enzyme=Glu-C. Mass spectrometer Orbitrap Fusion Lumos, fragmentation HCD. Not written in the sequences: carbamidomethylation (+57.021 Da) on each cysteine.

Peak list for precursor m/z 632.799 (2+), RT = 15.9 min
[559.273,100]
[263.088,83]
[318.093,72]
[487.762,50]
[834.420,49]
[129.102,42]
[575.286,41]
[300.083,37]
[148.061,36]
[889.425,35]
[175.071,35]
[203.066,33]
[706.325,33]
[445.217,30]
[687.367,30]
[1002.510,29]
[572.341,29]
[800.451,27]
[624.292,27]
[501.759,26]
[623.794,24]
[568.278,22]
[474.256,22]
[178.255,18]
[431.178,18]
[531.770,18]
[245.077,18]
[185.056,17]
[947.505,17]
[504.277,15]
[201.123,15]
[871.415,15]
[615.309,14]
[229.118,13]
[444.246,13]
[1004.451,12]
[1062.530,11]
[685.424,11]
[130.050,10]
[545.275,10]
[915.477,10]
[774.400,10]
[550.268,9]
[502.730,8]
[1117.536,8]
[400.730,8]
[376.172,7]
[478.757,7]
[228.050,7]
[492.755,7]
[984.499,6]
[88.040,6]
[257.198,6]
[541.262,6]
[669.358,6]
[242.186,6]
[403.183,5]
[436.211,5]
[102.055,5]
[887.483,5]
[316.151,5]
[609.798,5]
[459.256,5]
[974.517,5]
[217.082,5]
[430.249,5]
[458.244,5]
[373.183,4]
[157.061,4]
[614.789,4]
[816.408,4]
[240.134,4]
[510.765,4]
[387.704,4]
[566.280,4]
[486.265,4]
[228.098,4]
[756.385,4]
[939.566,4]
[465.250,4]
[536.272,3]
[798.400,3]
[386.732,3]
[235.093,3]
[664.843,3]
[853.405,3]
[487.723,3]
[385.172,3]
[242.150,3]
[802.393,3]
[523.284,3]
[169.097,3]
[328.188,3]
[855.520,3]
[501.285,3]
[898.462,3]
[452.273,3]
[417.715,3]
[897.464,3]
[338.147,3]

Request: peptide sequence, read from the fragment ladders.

The neutral mass of the precursor (m/z 632.799, 2+) is 1263.583 Da.

Start at 19.018 (water plus a proton) and follow the y series from the C-terminus:
y1 148.061: +129.043 = E
y2 263.088: +115.027 = D
y3 376.172: +113.084 = L/I
y ion 706.325: +330.153 = an unassigned stretch
y ion 834.420: +128.095 = K
y ion 947.505: +113.085 = L/I
y ion 1062.530: +115.025 = D
From the final y ion to the full peptide (MH+): 202.06 = perhaps A + M, or D + S (order unknown)

b-ion series, N-terminus onward, starting at 1.007 (a proton):
b2 203.066: +202.059 = perhaps A + M, or D + S (order unknown)
b3 318.093: +115.027 = D
b4 431.178: +113.085 = L/I
b5 559.273: +128.095 = K
b6 687.367: +128.094 = K
b7 774.400: +87.033 = S
b8 889.425: +115.025 = D
b9 1002.510: +113.085 = L/I
b10 1117.536: +115.026 = D
(MH+ - H2O) less the final b ion: 129.04 = E

From these steps alone: (202.059 Da)DLKKSDLDE. Mass does not tell L from I, so L stands for either.

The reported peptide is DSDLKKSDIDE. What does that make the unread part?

202.059 = DS (calculated 202.059)
Whole peptide: calculated 1263.583 Da, measured 1263.583.

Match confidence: 0.99
Fragment ions:
88.040,a1+
102.055,immonium E
130.050,y1-H2O+
148.061,y1+
175.071,a2+
185.056,b2-H2O+
201.123,internal DL-CO
203.066,b2+
229.118,internal DL
242.186,internal LK
245.077,y2-H2O+
257.198,internal KK
263.088,y2+
300.083,b3-H2O+
316.151,internal SDL
318.093,b3+
376.172,y3+
387.704,b7++
403.183,a4+
417.715,y7++
431.178,b4+
436.211,b8-H2O++
444.246,internal SDLK
445.217,b8++
459.256,internal KKSD
465.250,y8-H2O++
474.256,y8++
492.755,b9-H2O++
501.759,b9++
531.770,y9++
541.262,b5-H2O+
550.268,b10-H2O++
559.273,b5+
566.280,y10-H2O++
575.286,y10++
623.794,prec-H2O++
624.292,prec-NH3++
669.358,b6-H2O+
687.367,b6+
706.325,y6+
756.385,b7-H2O+
774.400,b7+
816.408,y7-H2O+
834.420,y7+
871.415,b8-H2O+
889.425,b8+
947.505,y8+
974.517,a9+
984.499,b9-H2O+
1002.510,b9+
1062.530,y9+
1117.536,b10+